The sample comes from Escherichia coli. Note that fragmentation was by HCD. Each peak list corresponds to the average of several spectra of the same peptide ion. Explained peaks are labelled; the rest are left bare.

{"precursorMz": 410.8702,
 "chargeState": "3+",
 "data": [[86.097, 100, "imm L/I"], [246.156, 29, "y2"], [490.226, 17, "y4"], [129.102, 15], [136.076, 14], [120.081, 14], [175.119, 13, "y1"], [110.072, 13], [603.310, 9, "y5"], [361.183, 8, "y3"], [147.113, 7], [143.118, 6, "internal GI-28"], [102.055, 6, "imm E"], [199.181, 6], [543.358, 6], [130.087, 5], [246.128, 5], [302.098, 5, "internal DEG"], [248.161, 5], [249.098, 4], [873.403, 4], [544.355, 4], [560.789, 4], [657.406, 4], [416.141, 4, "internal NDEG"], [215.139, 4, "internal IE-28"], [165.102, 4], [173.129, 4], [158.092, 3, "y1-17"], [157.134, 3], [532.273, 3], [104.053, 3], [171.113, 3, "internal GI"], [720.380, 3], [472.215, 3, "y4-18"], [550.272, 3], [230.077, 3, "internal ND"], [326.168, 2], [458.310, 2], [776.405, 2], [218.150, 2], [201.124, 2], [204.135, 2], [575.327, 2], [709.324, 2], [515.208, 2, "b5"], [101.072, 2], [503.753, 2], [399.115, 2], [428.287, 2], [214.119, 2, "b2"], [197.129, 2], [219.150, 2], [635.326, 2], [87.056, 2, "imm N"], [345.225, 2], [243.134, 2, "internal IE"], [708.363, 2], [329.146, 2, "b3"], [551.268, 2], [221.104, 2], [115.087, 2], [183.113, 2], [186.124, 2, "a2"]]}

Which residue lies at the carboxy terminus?
R, arginine.

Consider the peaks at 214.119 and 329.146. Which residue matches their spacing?
Subtraction gives 115.027, which matches the residue mass of aspartate (D) (115.027).

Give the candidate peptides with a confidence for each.
* VNDEGIIEDAR	high